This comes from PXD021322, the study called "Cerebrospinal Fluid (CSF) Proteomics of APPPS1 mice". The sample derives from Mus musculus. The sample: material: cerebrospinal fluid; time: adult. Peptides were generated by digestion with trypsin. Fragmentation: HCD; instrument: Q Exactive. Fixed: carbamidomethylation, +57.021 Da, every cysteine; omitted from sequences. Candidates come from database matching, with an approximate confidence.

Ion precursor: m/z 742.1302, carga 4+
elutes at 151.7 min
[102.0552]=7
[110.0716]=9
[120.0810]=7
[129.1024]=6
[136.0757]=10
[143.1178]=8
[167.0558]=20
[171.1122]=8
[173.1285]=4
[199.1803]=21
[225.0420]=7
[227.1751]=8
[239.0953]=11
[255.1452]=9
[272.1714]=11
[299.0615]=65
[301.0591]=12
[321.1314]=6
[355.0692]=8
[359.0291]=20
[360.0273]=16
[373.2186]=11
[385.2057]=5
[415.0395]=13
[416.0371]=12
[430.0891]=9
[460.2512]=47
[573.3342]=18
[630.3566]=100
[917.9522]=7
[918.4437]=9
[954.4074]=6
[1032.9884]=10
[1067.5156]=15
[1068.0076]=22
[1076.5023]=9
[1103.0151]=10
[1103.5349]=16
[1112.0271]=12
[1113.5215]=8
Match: LIDGVYKDYLASHPFDTESALGLSTPR, strong, 90%
Monoisotopic mass: 2964.4869 Da | Intensity explained: 56% | Cleavages seen: 9 of 26 | Protein match: Inter-alpha-trypsin inhibitor heavy chain H5 (Itih5, Q8BJD1) | Species: Mus musculus | Precursor neutral mass: 2964.492 Da | Residues the ladder does not order: D3-D16, T17-E18, S19-A20, P26-R27
Identified fragments:
[102.0552]=7 <E immonium>
[110.0716]=9 <H immonium>
[120.0810]=7 <F immonium>
[129.1024]=6 <?>
[136.0757]=10 <Y immonium>
[143.1178]=8 <internal-LG-28>
[167.0558]=20 <?>
[171.1122]=8 <internal-LG>
[173.1285]=4 <?>
[199.1803]=21 <a2>
[225.0420]=7 <?>
[227.1751]=8 <b2>
[239.0953]=11 <?>
[255.1452]=9 <y2-17>
[272.1714]=11 <y2>
[299.0615]=65 <?>
[301.0591]=12 <?>
[321.1314]=6 <?>
[355.0692]=8 <?>
[359.0291]=20 <?>
[360.0273]=16 <?>
[373.2186]=11 <y3>
[385.2057]=5 <internal-IDGV>
[415.0395]=13 <?>
[416.0371]=12 <?>
[430.0891]=9 <?>
[460.2512]=47 <y4>
[573.3342]=18 <y5>
[630.3566]=100 <y6>
[917.9522]=7 <b16(2+)>
[918.4437]=9 <?>
[954.4074]=6 <?>
[1032.9884]=10 <b18(2+)>
[1067.5156]=15 <b19-18(2+)>
[1068.0076]=22 <b19-17(2+)>
[1076.5023]=9 <?>
[1103.0151]=10 <?>
[1103.5349]=16 <?>
[1112.0271]=12 <b20(2+)>
[1113.5215]=8 <?>